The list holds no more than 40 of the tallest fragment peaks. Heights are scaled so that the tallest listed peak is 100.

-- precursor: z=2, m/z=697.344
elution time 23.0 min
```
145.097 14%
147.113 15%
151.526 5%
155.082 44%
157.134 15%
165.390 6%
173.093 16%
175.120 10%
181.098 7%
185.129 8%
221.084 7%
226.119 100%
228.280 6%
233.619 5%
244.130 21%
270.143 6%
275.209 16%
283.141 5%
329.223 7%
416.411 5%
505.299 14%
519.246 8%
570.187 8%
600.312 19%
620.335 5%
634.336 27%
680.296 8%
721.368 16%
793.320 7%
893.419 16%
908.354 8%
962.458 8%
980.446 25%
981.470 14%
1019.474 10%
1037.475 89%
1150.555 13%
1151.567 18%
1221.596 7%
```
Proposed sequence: ATALGSGDTDTEKK
Certainty: 0.99
Modified residues: none | Explained intensity: 75% | Organism: Bombyx mori | Neutral mass: 1392.673 Da
Peak annotations: 145.097: a2; 147.113: y1; 155.082: b2-H2O; 157.134: AL-CO internal; 173.093: b2; 185.129: AL internal; 226.119: b3-H2O; 244.130: b3; 275.209: y2; 505.299: y4; 519.246: y10++; 620.335: y5; 721.368: y6; 893.419: y8; 962.458: y9-H2O; 980.446: y9; 1019.474: y10-H2O; 1037.475: y10; 1150.555: y11; 1151.567: y11 13C; 1221.596: y12

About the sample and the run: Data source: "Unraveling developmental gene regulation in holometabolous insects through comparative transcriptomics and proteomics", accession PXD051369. The sample derives from Bombyx mori. The sample: material: whole animal; time: egg, freshly laid (white); stage: egg. The proteins were cleaved with trypsin. Setup: Orbitrap Exploris 480, HCD.